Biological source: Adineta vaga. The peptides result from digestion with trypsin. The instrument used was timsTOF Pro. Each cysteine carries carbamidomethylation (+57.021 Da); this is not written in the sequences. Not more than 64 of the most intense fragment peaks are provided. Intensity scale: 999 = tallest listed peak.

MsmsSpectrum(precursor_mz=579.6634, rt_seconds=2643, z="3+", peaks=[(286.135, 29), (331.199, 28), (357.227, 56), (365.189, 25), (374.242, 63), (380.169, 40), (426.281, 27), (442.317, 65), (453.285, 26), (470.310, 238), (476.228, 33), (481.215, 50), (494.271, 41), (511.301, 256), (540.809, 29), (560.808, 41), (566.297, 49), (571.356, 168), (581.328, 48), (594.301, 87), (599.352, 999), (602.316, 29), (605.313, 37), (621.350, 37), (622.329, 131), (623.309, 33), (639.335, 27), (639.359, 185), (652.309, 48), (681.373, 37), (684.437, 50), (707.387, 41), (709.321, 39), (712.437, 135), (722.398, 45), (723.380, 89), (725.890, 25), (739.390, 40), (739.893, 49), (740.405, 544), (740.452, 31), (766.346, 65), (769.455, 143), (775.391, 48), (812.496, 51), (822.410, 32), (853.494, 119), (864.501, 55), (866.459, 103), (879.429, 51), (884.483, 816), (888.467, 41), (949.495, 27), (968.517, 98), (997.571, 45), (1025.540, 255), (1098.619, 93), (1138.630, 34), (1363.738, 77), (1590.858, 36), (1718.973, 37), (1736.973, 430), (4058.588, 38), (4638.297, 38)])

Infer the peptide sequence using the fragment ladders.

A precursor at m/z 579.6634 with charge 3+ means a neutral mass of 1735.968 Da.

y ions: C-terminus first, starting mass water plus a proton (19.018):
y 374.242: +355.224 = a gap (residues unknown)
y 511.301: +137.059 = H
y 639.359: +128.058 = Q
y 740.405: +101.046 = T
y 853.494: +113.089 = L/I
y 968.517: +115.023 = D
y 1025.540: +57.023 = G
y 1138.630: +113.090 = L/I
Interval from the last y ion to the full peptide (MH+): 598.35 = a gap (residues unknown)

Here is the b series, read from the N-terminus and starting from a proton (1.007):
b 357.227: +356.220 = a gap (residues unknown)
b 470.310: +113.083 = L/I
b 599.352: +129.042 = E
b 712.437: +113.085 = L/I
b 769.455: +57.018 = G
b 884.483: +115.028 = D
b 997.571: +113.088 = L/I
b 1098.619: +101.048 = T
b 1363.738: +265.119 = a gap (could be H + Q, in either order)
b 1590.858: +227.120 = a gap (could be A + R, or L/I + N, or Q + V, in either order)
Last b ion to whole peptide (MH+, less water): 128.11 = K

From these steps alone: [gap 356.220]LELGDLTQH[gap 227.120]K. Any L could be I.

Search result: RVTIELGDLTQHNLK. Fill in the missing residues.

356.220 = RVT (calculated 356.217)
227.120 = NL (calculated 227.127)
The peptide's calculated mass is 1735.958 Da.

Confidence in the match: 99%
Fragment ions:
ion	m/z
y3	374.242
y4	511.301
y5	639.359
y6	740.405
y7	853.494
y8	968.517
y9	1025.540
y10	1138.630
b3	357.227
b4	470.310
b5	599.352
b6	712.437
b7	769.455
b8	884.483
b9	997.571
b10	1098.619
b12	1363.738
b13++	739.390
b14	1590.858
y4-NH3	494.271
y5-NH3	622.329
y6-H2O	722.398
y6-NH3	723.380
y10-H2O++	560.808
b4-NH3	453.285
b10-H2O++	540.809
a4	442.317
a5	571.356
precursor	1736.973
int(QHN)	380.169
int(TQHN)	481.215
b13++ 13C	739.893